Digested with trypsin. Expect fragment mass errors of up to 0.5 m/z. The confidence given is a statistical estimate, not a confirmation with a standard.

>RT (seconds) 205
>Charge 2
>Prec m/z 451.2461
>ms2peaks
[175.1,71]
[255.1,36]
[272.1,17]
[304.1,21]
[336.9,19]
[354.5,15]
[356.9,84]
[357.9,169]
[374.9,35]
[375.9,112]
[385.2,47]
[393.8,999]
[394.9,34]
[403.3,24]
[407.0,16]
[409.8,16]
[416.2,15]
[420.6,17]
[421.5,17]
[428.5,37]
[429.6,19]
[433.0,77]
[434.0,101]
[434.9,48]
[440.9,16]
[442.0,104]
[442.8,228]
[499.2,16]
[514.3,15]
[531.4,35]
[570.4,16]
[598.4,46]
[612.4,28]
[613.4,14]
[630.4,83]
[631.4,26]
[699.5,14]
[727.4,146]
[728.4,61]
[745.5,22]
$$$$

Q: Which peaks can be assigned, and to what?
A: 428.5 [y3] | 598.4 [y5] | 304.1 [b3] | 403.3 [b4] | 630.4 [b6] | 255.1 [y2-NH3] | 385.2 [b4-H2O] | 612.4 [b6-H2O] | 727.4 [b7 or y6] | 631.4 [b6 M+1]

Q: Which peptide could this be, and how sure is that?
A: SSEVARPR - probable, 95%